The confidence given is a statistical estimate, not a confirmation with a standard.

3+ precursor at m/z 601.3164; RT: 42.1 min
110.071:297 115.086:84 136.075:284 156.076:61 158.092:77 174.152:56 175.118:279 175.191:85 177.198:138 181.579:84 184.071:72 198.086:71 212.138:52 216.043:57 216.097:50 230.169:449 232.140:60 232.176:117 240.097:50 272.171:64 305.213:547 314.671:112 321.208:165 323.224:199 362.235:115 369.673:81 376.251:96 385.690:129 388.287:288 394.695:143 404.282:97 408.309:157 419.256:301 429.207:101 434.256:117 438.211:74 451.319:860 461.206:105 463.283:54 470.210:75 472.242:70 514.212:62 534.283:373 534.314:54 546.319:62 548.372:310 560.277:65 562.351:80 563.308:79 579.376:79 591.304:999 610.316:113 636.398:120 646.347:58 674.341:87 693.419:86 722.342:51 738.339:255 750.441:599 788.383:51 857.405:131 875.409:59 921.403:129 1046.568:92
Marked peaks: tag ion at 305.21, b(1) at 362.24, b(2) at 419.26, y(1) at 451.32, b(3) at 534.28, y(2)-NH3 at 562.35, a(4) at 563.31, y(2) at 579.38, b(4) at 591.30, y(3) at 636.40, b(5)-CH4SO at 674.34, y(4) at 693.42, b(5) at 738.34, y(5) at 750.44, b(6)-CH4SO at 788.38, b(7)-CH4SO at 875.41, b(7)-H2O at 921.40
Best hit: (+304.21)-GGDGM(+15.99)NSIGGGQK(+304.21), probability 0.99
Elemental formula: C61[13C]14H126N18[15N]4O26S | Theoretical neutral mass: 1800.9285 Da | Share of listed intensity explained: 46% | Bonds covered: 10 of 12 | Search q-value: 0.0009 | Protein: Procollagen-lysine,2-oxoglutarate 5-dioxygenase 2 (Plod2, Q9R0B9) | Measured neutral mass: 1800.927 Da | Stretches of unproven order: N6-I8

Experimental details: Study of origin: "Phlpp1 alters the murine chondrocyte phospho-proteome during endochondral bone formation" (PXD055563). Material from Mus musculus was analysed. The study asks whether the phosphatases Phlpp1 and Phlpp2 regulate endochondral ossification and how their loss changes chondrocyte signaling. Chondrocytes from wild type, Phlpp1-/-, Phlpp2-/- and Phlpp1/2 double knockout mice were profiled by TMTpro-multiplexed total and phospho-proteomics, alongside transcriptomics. The sample: material: chondrocytes; extract: total protein (unenriched); fraction: 12. For digestion, trypsin was used. Instrument = Orbitrap Fusion Lumos.